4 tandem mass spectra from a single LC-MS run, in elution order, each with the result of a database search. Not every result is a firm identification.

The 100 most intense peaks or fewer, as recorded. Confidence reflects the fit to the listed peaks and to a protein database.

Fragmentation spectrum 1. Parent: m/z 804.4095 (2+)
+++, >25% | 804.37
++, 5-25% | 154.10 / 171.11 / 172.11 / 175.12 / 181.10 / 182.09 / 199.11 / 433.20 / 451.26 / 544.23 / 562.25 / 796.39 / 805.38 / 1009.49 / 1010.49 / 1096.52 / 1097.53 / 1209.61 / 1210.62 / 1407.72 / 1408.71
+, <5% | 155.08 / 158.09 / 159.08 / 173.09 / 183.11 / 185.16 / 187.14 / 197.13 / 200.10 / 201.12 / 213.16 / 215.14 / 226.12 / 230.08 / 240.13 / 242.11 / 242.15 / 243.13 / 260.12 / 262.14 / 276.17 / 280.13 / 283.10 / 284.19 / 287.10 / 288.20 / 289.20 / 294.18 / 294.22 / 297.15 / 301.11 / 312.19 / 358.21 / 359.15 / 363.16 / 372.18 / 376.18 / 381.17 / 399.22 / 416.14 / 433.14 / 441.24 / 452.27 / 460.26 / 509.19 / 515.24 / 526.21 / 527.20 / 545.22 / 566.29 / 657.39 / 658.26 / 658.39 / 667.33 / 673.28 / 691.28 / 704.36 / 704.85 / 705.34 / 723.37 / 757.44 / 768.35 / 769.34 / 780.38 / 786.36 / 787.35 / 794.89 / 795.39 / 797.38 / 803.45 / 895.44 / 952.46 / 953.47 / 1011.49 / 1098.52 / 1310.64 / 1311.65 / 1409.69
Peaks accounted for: y_10 (1096.52) | y_10 M+1 (1097.53) | y_9 (1009.49) | y_13 (1407.72) | y_11 (1209.61) | y_13 M+1 (1408.71) | y_9 M+1 (1010.49) | a_2 (172.11) | y_1 (175.12) | y_3 (451.26) | b_2-H2O (182.09) | y_6 (796.39) | y_11 M+1 (1210.62) | y_12 (1310.64) | y_12 M+1 (1311.65) | y_8 (952.46) | b_2 (200.10) | y_5 (667.33) | b_4-NH3 (381.17) | y_13 2+ (704.36) | y_8 M+1 (953.47) | y_2 (288.20) | prec-NH3 2+ (795.39) | y_7 (895.44) | prec-H2O 2+ (794.89) | PTLS internal (399.22) | y_3 M+1 (452.27) | PTL internal (312.19) | y_13 2+ M+1 (704.85) | b_3 (297.15) | b_3-NH3 (280.13) | y_9 M+2 (1011.49) | ETDY internal (509.19) | y_1-NH3 (158.09) | y_4 (566.29)
Likeliest peptide: QAPTLSGGVETDYIR isolated at M+1, probability 0.99
Explained intensity: 37%
Cleavages seen: 13 of 14
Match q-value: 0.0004
Protein: Chemotaxis protein CheW (cheW, Q1LH23)
Position in protein: 135-149

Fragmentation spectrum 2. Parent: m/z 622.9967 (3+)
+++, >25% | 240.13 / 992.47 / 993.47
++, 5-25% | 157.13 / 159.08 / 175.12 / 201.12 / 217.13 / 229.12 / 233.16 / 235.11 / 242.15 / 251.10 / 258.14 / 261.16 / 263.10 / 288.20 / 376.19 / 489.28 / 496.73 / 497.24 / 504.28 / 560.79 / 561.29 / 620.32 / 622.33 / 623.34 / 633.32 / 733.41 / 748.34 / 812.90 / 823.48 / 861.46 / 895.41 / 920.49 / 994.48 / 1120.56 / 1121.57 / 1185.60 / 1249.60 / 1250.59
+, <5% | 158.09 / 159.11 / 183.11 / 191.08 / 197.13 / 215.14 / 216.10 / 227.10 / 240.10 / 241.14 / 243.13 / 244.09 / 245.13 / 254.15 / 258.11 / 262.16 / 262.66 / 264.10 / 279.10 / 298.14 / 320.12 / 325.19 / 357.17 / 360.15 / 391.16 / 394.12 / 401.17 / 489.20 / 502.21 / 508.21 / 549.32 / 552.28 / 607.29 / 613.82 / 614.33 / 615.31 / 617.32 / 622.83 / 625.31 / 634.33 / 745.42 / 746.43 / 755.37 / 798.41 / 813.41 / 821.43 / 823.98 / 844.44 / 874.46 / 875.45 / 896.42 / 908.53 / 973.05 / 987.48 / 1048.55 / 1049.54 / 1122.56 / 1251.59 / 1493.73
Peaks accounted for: y_1 (175.12) | y_8 (920.49) | b_2 (159.08) | y_10 (1185.60) | y_16-H2O 2+ (874.46) | y_14 2+ (798.41) | y_7 (821.43) | y_9 (1048.55) | y_9 M+1 (1049.54) | prec-NH3 3+ (617.32) | y_3-NH3 (360.15) | y_4 (508.21) | y_5 (607.29) | b_3-H2O (254.15) | y_1-NH3 (158.09)
Likeliest peptide: TGLPEALHQVTIVMSDR, probability 0.90
Explained intensity: 9%
Cleavages seen: 9 of 16
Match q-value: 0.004
Protein: catalase (katA, Q1LBL8)
Position in protein: 164-180

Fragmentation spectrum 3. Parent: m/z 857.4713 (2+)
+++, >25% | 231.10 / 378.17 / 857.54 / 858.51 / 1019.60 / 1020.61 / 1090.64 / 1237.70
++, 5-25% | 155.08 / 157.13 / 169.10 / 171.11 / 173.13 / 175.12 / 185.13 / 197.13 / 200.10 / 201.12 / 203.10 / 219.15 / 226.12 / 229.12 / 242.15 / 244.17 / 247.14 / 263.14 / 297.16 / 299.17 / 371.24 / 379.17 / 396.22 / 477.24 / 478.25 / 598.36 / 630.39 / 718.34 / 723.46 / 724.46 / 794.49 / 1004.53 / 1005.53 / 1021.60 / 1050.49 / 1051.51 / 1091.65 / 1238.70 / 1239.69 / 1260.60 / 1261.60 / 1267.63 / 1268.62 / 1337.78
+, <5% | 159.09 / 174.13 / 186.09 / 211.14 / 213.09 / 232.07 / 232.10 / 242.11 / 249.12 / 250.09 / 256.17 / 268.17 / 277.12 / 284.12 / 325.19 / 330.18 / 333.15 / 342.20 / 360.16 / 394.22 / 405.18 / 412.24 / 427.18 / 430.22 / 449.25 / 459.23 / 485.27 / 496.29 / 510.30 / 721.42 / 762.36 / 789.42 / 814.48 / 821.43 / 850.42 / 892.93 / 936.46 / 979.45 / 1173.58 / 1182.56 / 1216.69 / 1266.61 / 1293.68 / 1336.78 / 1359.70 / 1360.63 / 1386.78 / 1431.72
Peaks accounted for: y_10 (1019.60) | y_10 M+1 (1020.61) | b_2 (231.10) | y_12 (1237.70) | y_11 (1090.64) | b_3 (378.17) | y_7 (723.46) | y_12 M+1 (1238.70) | y_11 M+1 (1091.65) | y_1 (175.12) | y_8 (794.49) | y_3 (371.24) | a_2 (203.10) | FV-CO internal (219.15) | PQ internal (226.12) | QA internal (200.10) | FV internal (247.14) | APQ internal (297.16) | b_4 (477.24) | QAPV internal (396.22) | b_3 M+1 (379.17) | y_13 M+1 (1337.78) | AP internal (169.10) | PV internal (197.13) | y_7 M+1 (724.46) | y_13 (1336.78) | VGV internal (256.17) | b_4-H2O (459.23) | EF internal (277.12) | b_2 M+1 (232.10) | FVF internal (394.22) | b_3-H2O (360.16) | b_2-H2O (213.09) | y_10 2+ (510.30) | APVG internal (325.19) | EF-CO internal (249.12)
Likeliest peptide: TEFVFAPQAPVGVPVR, probability 0.99
Explained intensity: 50%
Cleavages seen: 9 of 15
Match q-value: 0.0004
Protein: Probable 2-keto-4-pentenoate hydratase / 2-oxohepta-3-ene-1,7-dioic acid hydratase (Catechol pathway) oxidoreductase protein (Rmet_0279, Q1LRR1)
Position in protein: 35-50

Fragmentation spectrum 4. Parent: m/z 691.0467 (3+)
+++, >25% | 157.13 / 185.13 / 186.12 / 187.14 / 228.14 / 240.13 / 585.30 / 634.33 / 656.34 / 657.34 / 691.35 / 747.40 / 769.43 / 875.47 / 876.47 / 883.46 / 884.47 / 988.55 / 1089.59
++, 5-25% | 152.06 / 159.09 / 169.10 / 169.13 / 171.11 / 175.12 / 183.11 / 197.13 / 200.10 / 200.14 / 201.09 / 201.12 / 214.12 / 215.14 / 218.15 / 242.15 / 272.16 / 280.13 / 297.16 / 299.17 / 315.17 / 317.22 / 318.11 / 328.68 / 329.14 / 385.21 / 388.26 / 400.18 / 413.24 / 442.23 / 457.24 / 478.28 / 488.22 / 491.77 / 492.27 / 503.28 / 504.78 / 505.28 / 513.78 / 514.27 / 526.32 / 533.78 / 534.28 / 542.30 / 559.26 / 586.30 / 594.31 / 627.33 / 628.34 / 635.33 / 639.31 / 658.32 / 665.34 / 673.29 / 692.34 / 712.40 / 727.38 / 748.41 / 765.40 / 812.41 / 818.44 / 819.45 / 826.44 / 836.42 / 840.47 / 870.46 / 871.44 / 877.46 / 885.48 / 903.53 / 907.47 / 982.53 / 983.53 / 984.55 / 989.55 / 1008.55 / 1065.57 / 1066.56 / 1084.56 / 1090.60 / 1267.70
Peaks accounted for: y_9 (875.47) | b_8 (883.46) | b_6 (656.34) | AL-CO internal (157.13) | y_9 M+1 (876.47) | AL internal (185.13) | b_7 (769.43) | NV-CO internal (186.12) | y_11 (1089.59) | b_5 (585.30) | TL-CO internal (187.14) | y_7 (747.40) | y_6 (634.33) | b_2-NH3 (240.13) | y_10 (988.55) | b_6 M+1 (657.34) | LN internal (228.14) | b_8 M+1 (884.47) | y_2 (218.15) | LGA internal (242.15) | b_9 (982.53) | NVT-H2O internal (297.16) | NV internal (214.12) | y_5 (503.28) | LG internal (171.11) | TL internal (215.14) | b_8 2+ (442.23) | y_4 (388.26) | y_11 M+1 (1090.60) | y_2-NH3 (201.12) | b_9 M+1 (983.53) | y_10 M+1 (989.55) | y_8 (818.44) | b_10-H2O (1065.57) | b_9 2+ (491.77) | b_10 2+ (542.30) | b_9 2+ M+1 (492.27) | b_6 2+ (328.68) | y_3 (317.22) | y_9 M+2 (877.46) | ALN internal (299.17) | b_4 (457.24) | TL-H2O internal (197.13) | NVT internal (315.17) | b_5 M+1 (586.30) | b_6-NH3 (639.31) | a_6 (628.34) | y_6 M+1 (635.33) | y_2-H2O (200.14) | TLG internal (272.16) | MDA internal (318.11) | b_10-NH3 2+ (533.78) | AE internal (201.09) | b_7 2+ (385.21) | y_8 M+1 (819.45) | b_10-NH3 2+ M+1 (534.28) | QA internal (200.10)
Likeliest peptide: AK[Carbamidomethyl]AEQALNVTLGAIMDAVAK, probability 0.50; else [Carbamidomethyl]-AKAEQALNVTLGAIMDAVAK, probability 0.20; else other, probability 0.30
The peaks do not settle the modification site.

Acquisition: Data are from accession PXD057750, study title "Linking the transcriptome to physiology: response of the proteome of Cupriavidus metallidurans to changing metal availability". Sample from Cupriavidus metallidurans CH34. Conditions of this sample: medium: Tris-buffered mineral salt medium with sodium gluconate. Enzyme used for proteolysis: trypsin. MS instrument: Orbitrap Exploris 480 | fragmentation: HCD.